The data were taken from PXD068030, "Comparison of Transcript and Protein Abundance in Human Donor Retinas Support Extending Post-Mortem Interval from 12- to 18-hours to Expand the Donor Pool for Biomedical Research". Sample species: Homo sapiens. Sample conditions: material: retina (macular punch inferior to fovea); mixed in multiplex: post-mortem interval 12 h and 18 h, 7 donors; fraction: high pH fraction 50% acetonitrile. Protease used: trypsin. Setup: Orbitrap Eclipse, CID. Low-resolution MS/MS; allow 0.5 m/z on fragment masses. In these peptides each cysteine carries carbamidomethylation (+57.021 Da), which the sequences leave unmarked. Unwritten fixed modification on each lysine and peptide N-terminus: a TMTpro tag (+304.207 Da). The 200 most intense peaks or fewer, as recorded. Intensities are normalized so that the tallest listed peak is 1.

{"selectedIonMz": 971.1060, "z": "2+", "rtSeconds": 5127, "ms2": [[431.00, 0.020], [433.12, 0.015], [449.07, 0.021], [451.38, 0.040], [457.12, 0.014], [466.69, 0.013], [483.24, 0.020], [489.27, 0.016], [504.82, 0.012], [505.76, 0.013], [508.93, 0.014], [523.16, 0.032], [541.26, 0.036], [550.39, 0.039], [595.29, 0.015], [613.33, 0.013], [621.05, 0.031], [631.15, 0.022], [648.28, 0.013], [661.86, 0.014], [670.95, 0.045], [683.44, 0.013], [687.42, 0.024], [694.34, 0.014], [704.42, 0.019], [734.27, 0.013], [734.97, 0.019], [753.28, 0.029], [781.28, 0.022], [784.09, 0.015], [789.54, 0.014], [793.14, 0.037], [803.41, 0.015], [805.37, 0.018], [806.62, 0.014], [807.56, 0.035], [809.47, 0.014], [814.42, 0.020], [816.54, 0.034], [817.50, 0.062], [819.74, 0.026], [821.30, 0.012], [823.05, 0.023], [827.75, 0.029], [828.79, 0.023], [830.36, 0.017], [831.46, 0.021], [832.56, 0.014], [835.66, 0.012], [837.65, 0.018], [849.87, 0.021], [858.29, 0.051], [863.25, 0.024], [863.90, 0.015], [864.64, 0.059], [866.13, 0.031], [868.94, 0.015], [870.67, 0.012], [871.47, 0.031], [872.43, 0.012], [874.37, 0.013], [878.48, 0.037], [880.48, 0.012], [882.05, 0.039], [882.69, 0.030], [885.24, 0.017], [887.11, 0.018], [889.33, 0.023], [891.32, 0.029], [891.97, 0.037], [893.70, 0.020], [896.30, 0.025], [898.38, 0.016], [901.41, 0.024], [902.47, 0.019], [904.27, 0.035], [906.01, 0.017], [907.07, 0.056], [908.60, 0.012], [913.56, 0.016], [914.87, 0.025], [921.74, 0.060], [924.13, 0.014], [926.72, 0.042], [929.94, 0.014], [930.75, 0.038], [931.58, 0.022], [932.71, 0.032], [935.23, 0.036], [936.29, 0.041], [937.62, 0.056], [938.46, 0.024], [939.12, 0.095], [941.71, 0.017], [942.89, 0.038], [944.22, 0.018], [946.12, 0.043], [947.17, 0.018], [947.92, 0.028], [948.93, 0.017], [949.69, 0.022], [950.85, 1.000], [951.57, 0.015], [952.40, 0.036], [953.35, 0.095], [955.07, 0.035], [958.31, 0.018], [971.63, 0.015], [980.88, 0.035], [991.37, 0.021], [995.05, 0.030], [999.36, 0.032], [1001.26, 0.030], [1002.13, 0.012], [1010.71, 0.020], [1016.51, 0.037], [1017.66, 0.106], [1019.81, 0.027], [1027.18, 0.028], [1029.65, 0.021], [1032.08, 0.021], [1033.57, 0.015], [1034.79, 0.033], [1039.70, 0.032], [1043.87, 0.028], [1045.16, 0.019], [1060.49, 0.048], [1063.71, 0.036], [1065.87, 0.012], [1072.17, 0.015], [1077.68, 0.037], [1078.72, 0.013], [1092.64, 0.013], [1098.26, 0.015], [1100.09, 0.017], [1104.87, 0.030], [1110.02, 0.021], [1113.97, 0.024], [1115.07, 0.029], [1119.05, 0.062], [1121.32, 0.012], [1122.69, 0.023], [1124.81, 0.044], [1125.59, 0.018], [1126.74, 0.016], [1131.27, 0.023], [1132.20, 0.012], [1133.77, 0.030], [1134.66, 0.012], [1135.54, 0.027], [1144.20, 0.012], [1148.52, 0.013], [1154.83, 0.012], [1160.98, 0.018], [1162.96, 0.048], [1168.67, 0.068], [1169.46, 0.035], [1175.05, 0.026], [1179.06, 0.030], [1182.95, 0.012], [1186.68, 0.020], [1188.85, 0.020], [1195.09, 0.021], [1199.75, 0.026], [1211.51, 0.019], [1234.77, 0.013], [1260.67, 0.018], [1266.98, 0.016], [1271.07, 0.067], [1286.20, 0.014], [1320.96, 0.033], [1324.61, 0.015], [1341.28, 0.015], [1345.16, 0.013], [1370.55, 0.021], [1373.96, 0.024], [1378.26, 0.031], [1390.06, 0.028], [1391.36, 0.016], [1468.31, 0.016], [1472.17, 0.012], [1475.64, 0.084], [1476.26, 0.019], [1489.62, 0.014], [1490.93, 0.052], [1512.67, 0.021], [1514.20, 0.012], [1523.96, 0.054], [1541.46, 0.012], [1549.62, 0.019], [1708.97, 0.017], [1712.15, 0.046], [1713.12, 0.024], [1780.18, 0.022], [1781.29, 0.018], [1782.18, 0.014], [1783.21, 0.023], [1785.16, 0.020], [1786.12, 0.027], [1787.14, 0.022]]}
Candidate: LTGQLFLGGSIVK (probable)
Modified residues: only the fixed ones | Elemental formula: C78[13C]14H155N17[15N]4O23 | Theoretical neutral mass: 1940.1956 Da | Precursor error: +1.0 ppm | Matched intensity: 7% | Protein match: Methanethiol oxidase (SELENBP1, Q13228) | Taxon: Homo sapiens | Neutral mass: 1940.197 Da | Order not shown by the fragments: T2-L5, F6-L7, G9-I11
Matched peaks:
451.38 → y1
550.39 → y2
687.42 → b4-NH3
807.56 → y5
817.50 → b5
864.64 → y6
1077.68 → b7
1078.72 → b7+i
1124.81 → y8
1490.93 → b12
1523.96 → y12